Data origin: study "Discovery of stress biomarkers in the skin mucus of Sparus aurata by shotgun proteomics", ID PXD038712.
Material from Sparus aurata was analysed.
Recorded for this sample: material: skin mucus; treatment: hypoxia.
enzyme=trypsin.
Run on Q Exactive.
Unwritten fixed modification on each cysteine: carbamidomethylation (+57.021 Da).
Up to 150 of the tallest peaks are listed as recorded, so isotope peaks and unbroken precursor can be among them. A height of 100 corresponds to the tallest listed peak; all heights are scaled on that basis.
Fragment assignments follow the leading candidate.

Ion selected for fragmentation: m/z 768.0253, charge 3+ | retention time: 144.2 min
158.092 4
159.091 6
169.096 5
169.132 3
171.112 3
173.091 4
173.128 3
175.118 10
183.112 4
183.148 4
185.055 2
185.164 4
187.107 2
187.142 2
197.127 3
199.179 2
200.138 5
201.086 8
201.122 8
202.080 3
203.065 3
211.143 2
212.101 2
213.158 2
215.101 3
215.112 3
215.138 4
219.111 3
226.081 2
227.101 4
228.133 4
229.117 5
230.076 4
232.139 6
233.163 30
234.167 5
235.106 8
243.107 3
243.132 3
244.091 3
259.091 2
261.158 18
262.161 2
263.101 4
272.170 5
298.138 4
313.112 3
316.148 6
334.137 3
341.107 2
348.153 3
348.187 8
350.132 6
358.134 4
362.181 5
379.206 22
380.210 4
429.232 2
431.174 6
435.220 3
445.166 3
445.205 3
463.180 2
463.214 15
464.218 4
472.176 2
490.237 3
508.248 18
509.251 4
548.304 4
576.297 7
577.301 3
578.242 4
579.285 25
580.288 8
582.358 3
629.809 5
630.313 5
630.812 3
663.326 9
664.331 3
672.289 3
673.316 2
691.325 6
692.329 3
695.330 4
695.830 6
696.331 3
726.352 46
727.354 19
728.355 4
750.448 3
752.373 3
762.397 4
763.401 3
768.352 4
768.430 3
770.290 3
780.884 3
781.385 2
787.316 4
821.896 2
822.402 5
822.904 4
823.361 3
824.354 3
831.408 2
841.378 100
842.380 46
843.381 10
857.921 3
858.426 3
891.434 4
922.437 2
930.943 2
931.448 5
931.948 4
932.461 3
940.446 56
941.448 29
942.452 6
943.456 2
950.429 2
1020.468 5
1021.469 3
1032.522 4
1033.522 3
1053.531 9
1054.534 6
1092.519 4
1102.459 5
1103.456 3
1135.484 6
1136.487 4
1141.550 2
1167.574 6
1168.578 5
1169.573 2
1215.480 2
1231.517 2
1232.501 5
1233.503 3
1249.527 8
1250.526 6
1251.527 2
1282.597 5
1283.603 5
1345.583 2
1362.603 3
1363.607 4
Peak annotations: 175.118 y(1), 232.139 y(2), 379.206 y(3), 508.248 y(4), 579.285 y(5), 726.352 y(6), 841.378 y(7), 940.446 y(8), 1053.531 y(9), 1167.574 y(10), 1282.597 y(11), 261.158 b(2), 348.187 b(3), 463.214 b(4), 576.297 b(5), 691.325 b(6), 1135.484 b(10), 1249.527 b(11), 1362.603 b(12), 158.092 y(1)-NH3, 215.112 y(2)-NH3, 362.181 y(3)-NH3, 490.237 y(4)-H2O, 823.361 y(7)-H2O, 824.354 y(7)-NH3, 922.437 y(8)-H2O, 445.205 b(4)-H2O, 673.316 b(6)-H2O, 1231.517 b(11)-H2O, 1232.501 b(11)-NH3, 1345.583 b(12)-NH3, 233.163 a(2), 435.220 a(4), 548.304 a(5), 663.326 a(6), 173.091 internal AE-CO, 185.055 internal SD-H2O, 185.164 internal LV-CO, 187.107 internal VD-CO, 200.138 internal NL-CO, 201.086 internal AE, 201.122 internal DL-CO, 202.080 internal SN, 203.065 internal SD, 213.158 internal LV, 215.101 internal VD, 219.111 internal FA, 228.133 internal NL, 229.117 internal DL, 230.076 internal DN, 235.106 internal FS, 243.107 internal NQ, 244.091 internal QD, 263.101 internal DF, 298.138 internal SDL-H2O, 316.148 internal SDL, 334.137 internal DFA, 348.153 internal FAE, 350.132 internal FSD, 358.134 internal NQD, 431.174 internal SDLD, 445.166 internal DSNQ, 463.180 internal DFAE, 472.176 internal NQDN, 234.167 a(2) M+1, 262.161 b(2) M+1, 380.210 y(3) M+1, 464.218 b(4) M+1, 509.251 y(4) M+1, 577.301 b(5) M+1, 580.288 y(5) M+1, 664.331 a(6) M+1, 692.329 b(6) M+1, 727.354 y(6) M+1, 728.355 y(6) M+2, 842.380 y(7) M+1, 843.381 y(7) M+2, 941.448 y(8) M+1, 942.452 y(8) M+2, 943.456 y(8) M+3, 1054.534 y(9) M+1, 1136.487 b(10) M+1, 1168.578 y(10) M+1, 1169.573 y(10) M+2, 1233.503 b(11)-NH3 M+1, 1250.526 b(11) M+1, 1251.527 b(11) M+2, 1283.603 y(11) M+1, 1363.607 b(12) M+1
Proposed peptide: IFSDLDSNQDNLVDFAEFGR
Reliability: 99%
PTMs: none; Elemental formula: C101H148N26O36; Calculated mass: 2301.0550 Da; Mass error: -0.4 ppm; Matched intensity: 79%; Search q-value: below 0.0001; Protein: Protein S100 (LOC115578391, A0A671USG8); Protein's organism: Sparus aurata; Observed mass: 2301.054 Da